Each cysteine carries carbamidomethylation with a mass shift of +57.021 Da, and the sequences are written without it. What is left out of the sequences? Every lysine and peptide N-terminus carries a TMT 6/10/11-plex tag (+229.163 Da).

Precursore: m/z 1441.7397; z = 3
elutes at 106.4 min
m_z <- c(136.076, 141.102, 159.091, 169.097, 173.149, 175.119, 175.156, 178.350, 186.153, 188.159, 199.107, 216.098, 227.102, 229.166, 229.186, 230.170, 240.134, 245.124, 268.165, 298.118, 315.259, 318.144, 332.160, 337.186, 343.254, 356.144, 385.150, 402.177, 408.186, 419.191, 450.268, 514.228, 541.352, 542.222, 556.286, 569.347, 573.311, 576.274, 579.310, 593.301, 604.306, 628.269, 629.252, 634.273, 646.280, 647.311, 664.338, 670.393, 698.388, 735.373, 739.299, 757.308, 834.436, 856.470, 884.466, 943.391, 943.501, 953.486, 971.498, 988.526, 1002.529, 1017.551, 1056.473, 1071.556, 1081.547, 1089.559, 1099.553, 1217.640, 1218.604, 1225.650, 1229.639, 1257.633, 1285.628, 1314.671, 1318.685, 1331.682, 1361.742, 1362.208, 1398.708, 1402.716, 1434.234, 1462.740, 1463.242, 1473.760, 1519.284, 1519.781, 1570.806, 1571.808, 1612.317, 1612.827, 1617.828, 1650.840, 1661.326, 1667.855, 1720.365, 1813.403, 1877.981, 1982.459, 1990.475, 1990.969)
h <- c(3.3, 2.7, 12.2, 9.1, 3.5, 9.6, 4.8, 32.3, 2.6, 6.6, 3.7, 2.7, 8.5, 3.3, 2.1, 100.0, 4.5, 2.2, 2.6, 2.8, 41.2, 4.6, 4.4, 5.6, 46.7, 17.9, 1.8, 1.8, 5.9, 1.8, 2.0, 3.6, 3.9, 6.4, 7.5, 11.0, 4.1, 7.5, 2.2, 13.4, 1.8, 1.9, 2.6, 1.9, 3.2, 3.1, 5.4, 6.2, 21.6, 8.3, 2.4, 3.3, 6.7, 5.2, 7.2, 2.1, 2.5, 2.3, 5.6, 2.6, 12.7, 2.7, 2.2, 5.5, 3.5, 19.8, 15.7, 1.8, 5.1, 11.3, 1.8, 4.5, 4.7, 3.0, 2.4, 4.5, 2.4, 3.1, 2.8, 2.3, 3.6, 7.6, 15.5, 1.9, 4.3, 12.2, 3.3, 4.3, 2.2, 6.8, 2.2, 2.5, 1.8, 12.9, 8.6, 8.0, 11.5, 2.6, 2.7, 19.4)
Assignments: no assignments
What it could be: no peptide assigned
Measured neutral mass: 4322.197 Da

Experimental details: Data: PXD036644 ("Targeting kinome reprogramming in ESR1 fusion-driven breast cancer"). Species listed for the study: Homo sapiens and Mus musculus. Sample conditions: material: patient-derived xenograft tumor; clinical group: ER-positive breast cancer; fraction: 04. The protease here was trypsin. The fragmentation method was HCD, and the measurements were made on LTQ Orbitrap.